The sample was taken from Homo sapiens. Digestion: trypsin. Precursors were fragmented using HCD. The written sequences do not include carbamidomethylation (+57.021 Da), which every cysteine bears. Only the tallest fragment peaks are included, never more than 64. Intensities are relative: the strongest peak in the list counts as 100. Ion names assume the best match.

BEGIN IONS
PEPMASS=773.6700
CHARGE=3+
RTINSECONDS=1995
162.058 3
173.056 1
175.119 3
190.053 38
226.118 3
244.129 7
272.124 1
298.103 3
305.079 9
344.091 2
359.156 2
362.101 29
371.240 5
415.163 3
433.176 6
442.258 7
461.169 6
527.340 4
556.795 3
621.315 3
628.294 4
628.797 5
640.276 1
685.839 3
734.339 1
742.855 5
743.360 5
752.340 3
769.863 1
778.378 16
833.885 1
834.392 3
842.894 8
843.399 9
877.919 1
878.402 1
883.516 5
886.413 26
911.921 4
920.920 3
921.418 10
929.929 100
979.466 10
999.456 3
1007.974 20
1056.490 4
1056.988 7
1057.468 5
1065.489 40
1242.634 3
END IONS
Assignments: a1 = 162.06 | int DG = 173.06 | y1 = 175.12 | b1 = 190.05 | int GVS-H2O = 226.12 | int GVS = 244.13 | int DGV = 272.12 | b3-CH4SO = 298.10 | b2 = 305.08 | b3-H2O = 344.09 | int DGVS = 359.16 | b3 = 362.10 | y3 = 371.24 | a4 = 433.18 | y7²⁺ = 442.26 | b4 = 461.17 | y4 = 527.34 | y9²⁺ = 556.80 | y10²⁺ = 621.32 | y11²⁺ = 685.84 | y12-NH3²⁺ = 734.34 | y12²⁺ = 742.86 | y12²⁺ iso1 = 743.36 | precursor-CH4SO³⁺ = 752.34 | y13-NH3²⁺ = 769.86 | y13²⁺ = 778.38 | y14-H2O²⁺ = 833.89 | y14²⁺ = 842.89 | y14²⁺ iso1 = 843.40 | y7 = 883.52 | y15²⁺ = 886.41 | y16-H2O²⁺ = 920.92 | y16-NH3²⁺ = 921.42 | y16²⁺ = 929.93 | y17²⁺ = 979.47 | y18-NH3²⁺ = 999.46 | y18²⁺ = 1007.97 | y19-H2O²⁺ = 1056.49 | y19-H2O²⁺ iso1 = 1056.99 | y19²⁺ = 1065.49
Match: [Acetyl]-M[Oxidation]DGVSSEANEENDNIERPVR 90%
PTMs: acetylation on the N-terminus and oxidation on M1; Elemental formula: C91H147N29O40S; Calculated monoisotopic mass: 2318.0081 Da; Matched intensity: 93%; Backbone bonds with an ion: 15 of 19; From protein: Outer kinetochore KNL1 complex subunit KNL1 (KNL1, Q8NG31); Residues: 1-20; Observed mass: 2317.988 Da; Order taken from the database: N12-D13, N14-E16, P18-V19